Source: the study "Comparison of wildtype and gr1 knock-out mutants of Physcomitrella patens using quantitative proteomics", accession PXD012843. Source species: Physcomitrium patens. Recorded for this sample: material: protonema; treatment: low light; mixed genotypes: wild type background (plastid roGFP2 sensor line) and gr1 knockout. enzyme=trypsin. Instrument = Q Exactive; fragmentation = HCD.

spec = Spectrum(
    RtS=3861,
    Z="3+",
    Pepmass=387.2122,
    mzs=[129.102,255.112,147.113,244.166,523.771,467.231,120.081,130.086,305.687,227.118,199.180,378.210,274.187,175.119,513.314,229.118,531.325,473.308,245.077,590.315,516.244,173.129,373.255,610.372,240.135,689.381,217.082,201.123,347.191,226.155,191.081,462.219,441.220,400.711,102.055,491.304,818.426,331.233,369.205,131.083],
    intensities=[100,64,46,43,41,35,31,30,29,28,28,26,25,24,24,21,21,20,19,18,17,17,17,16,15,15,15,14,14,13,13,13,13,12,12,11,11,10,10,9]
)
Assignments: 147.113 [y1 +K] | 347.191 [y3 +AE] | 462.219 [y4 +D] | 590.315 [y5 +K] | 689.381 [y6 +V] | 818.426 [y7 +E] | 467.231 [y8++ +D] | 523.771 [y9++ +L] | 129.102 [y1-H2O] | 130.086 [y1-NH3] | 400.711 [y7-H2O++] | 199.180 [a2] | 102.055 [Imm-E]
Possible sequences:
1. ILDEVKDAEK	99%
PTMs: none | Formula: C50H86N12O19 | Calculated monoisotopic mass: 1158.6132 Da | Error: +1.3 ppm | Intensity explained: 40% | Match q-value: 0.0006 | Protein match: Uncharacterized protein (LOC112286755, A0A2K1K4M2) | Taxon: Physcomitrium patens | Neutral mass: 1158.615 Da | Stretches of unproven order: A8-E9